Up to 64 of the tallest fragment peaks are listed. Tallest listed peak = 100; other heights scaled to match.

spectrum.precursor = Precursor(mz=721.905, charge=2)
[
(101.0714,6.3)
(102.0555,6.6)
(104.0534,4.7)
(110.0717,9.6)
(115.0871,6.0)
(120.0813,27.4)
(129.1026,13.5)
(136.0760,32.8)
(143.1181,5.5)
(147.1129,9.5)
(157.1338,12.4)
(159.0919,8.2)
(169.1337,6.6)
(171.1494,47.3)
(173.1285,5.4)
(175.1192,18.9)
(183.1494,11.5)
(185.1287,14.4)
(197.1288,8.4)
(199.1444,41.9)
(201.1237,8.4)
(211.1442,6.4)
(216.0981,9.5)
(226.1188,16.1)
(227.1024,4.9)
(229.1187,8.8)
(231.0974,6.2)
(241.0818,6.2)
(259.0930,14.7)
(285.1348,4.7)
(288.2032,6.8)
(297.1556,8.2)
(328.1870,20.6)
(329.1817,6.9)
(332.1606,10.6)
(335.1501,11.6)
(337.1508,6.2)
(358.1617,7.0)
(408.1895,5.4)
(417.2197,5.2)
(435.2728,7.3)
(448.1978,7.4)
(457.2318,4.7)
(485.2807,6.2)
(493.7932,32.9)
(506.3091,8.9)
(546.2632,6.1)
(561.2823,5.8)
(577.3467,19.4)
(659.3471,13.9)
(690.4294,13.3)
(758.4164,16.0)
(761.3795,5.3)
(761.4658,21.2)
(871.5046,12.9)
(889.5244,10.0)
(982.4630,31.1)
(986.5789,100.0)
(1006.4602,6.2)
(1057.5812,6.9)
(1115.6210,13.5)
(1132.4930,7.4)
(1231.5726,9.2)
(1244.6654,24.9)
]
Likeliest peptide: VVEEPQALAAFLR
Confidence: 0.99
Source protein: Glutamate-rich WD repeat-containing protein 1 (GRWD1, Q9BQ67)
Residues: 186-198
Fragment annotation: 101.0714 = imm(Q), 102.0555 = imm(E), 120.0813 = imm(F), 171.1494 = a2, 175.1192 = y1, 199.1444 = b2, 201.1237 = internal VE-CO, 226.1188 = internal PQ, 227.1024 = internal EP, 229.1187 = internal VE, 231.0974 = internal EE-CO, 241.0818 = internal EE-H2O, 259.0930 = internal EE, 288.2032 = y2, 297.1556 = internal PQA, 328.1870 = b3, 358.1617 = internal VEE, 435.2728 = y3, 457.2318 = b4, 485.2807 = y9-NH3++, 493.7932 = y9++, 506.3091 = y4, 577.3467 = y5, 690.4294 = y6, 761.4658 = y7, 889.5244 = y8, 986.5789 = y9, 1115.6210 = y10, 1244.6654 = y11
Probable co-eluting peptide: ALAEWLVLEANGR [z=2] - 185.1287 = b2, 417.2197 = y4, 546.2632 = y5, 659.3471 = y6, 758.4164 = y7, 871.5046 = y8, 1057.5812 = y9

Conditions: The material is from Homo sapiens. Sample conditions: material: kidney tissue; method: LC-MS/MS, Q Exactive HF. Method used for fragmentation: HCD.